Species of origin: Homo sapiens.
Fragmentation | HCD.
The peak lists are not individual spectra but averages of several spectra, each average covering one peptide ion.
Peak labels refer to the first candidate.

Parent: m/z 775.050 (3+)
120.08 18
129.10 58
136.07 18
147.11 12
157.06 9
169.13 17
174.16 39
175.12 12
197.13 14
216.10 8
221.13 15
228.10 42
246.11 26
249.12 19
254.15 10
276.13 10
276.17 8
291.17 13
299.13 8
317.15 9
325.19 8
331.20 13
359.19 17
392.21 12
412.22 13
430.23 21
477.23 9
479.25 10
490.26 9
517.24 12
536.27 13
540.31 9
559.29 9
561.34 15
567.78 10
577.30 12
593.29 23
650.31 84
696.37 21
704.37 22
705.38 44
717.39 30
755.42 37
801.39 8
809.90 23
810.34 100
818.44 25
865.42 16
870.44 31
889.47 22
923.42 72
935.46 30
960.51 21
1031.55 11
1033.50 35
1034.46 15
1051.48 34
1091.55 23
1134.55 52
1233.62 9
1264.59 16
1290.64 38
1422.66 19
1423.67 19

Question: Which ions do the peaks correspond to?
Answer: 147.11 y_1 +K, 291.17 y_3 +GS, 392.21 y_4 +T, 479.25 y_5 +S, 536.27 y_6 +G, 593.29 y_7 +G, 650.31 y_8 +G, 810.34 y_9 +C[Carbamidomethyl], 923.42 y_10 +L, 1051.48 y_11 +Q, 1264.59 y_14 +GGV, 1422.66 y_16 +GT, 809.90 y_18^2 +PV, 246.11 b_3 +SSA, 359.19 b_4 +I, 430.23 b_5 +A, 577.30 b_6 +F, 129.10 y_1-H2O, 317.15 y_8-NH3^2, 1034.46 y_11-NH3, 517.24 y_11-H2O^2, 157.06 b_2-H2O, 228.10 b_3-H2O, 412.22 b_5-H2O, 559.29 b_6-H2O, 331.20 a_4, 169.13 int PV-CO, 197.13 int PV, 216.10 int GTG, 254.15 int PVG, 276.13 int FQ, 325.19 int QPV, 120.08 immonium F, 1423.67 y_16 isotope

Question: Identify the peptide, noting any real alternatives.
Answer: SSAIAFQPVGTGGVQLC[Carbamidomethyl]GGGSTGSK
ID confidence: 0.99
Competing matches: nothing close

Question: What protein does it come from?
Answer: Corneodesmosin (CDSN, Q15517), residues 364 to 388.

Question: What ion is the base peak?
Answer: The signal at m/z 810.34 is annotated y_9: the last 9 residues (CGGGSTGSK), charge 1+.

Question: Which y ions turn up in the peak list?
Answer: y1, y3, y4, y5, y6, y7, y8, y9, y10, y11, y14, y16 and y18.